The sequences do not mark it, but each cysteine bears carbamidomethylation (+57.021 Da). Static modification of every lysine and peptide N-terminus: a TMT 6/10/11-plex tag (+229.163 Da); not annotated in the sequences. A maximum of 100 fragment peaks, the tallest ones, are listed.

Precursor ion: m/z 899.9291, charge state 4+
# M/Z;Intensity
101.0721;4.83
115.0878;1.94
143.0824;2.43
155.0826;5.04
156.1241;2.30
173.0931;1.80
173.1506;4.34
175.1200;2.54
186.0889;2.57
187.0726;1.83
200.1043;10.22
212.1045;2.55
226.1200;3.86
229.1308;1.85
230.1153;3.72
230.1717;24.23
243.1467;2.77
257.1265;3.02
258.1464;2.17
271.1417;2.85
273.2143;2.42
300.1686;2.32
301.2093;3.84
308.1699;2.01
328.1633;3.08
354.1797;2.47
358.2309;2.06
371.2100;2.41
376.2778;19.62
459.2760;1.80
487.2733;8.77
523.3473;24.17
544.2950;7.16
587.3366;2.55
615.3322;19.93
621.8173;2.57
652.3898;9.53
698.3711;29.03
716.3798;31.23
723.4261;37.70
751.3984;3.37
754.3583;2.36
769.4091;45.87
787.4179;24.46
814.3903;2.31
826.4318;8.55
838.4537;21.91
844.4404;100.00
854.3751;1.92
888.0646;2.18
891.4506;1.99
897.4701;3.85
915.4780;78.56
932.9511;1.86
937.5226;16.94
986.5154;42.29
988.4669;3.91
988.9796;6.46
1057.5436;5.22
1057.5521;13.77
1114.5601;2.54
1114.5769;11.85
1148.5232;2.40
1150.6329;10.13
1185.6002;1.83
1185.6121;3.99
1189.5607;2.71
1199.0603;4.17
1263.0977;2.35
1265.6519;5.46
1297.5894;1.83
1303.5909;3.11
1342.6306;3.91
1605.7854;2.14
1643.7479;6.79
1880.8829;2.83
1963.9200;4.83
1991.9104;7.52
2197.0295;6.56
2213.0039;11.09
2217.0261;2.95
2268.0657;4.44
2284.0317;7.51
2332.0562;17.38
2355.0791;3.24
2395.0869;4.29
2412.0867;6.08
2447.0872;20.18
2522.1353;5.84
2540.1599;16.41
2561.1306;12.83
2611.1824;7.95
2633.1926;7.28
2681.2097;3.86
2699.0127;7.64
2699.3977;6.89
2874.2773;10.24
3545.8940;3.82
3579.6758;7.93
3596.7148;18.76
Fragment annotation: nothing assigned
Best match: unknown

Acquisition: Species sampled: Cupriavidus necator H16. Proteins were digested with trypsin. Measured on Q Exactive. The software merged each recognised isotope cluster into one peak at charge 1.